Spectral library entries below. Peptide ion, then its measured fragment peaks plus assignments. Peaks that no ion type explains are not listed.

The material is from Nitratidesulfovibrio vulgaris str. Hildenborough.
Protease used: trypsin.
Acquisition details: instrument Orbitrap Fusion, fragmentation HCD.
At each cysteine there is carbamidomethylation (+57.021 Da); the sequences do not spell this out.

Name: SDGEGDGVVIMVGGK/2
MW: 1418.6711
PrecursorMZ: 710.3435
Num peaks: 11
203.067 76 b2
244.094 18 GEG internal
260.088 58 b3
261.156 100 y3
302.100 17 DGE internal
360.226 92 y4
491.266 78 y5
604.352 71 y6
703.420 83 y7
859.512 60 y9
1031.560 71 y11
Certainty: 99%

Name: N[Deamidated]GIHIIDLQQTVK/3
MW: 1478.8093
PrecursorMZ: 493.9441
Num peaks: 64
101.071 19 Q immonium
110.072 19 H immonium
129.103 16 y1-H2O
130.087 16 y1-NH3
145.061 6 a2
147.113 34 y1
173.056 5 b2
173.129 7 TV-CO internal
201.124 15 TV internal
212.104 10 b4++
223.156 10 IH-CO internal
229.119 6 ID internal
230.114 4 QT internal
242.151 5 LQ internal
246.182 15 y2
251.151 16 IH internal
257.126 4 QQ internal
268.646 2 b5++
293.174 5 y5-H2O++
308.173 16 GIH internal
311.172 6 QTV-H2O internal
329.184 5 QTV internal
340.163 6 QQT-H2O internal
342.202 2 IID internal
347.230 22 y3
358.173 4 QQT internal
364.235 6 IHI internal
382.702 9 b7++
395.206 20 a4
405.190 12 b4-H2O
406.173 3 b4-NH3
421.258 7 GIHI internal
423.200 71 b4
457.243 3 QQTV internal
457.278 21 y4-H2O
458.262 29 y4-NH3
475.290 36 y4
479.263 20 HIID internal
508.290 15 a5
518.275 9 b5-H2O
536.285 69 b5
585.339 13 y5-H2O
586.323 52 y5-NH3
589.339 3 y10-NH3++
597.848 4 y10++
603.349 35 y5
621.375 4 a6
631.358 4 b6-H2O
649.370 34 b6
682.902 5 y12++
699.407 5 y6-NH3
716.434 15 y6
736.405 1 a7
746.387 12 b7-H2O
764.397 100 b7
814.434 11 y7-NH3
831.462 22 y7
849.487 3 a8
859.471 3 b8-H2O
877.484 18 b8
927.514 4 y8-NH3
944.546 9 y8
1005.541 4 b9
1057.621 4 y9
Certainty: 99%

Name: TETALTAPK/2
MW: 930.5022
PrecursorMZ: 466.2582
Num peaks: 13
102.055 3 E immonium
129.103 5 y1-H2O
147.113 7 y1
203.104 100 a2
226.156 14 y2-H2O
231.098 49 b2
244.167 82 y2
315.204 24 y3
416.251 26 y4
457.256 4 p-H2O++
529.336 26 y5
600.371 32 y6
701.423 75 y7
Certainty: 99%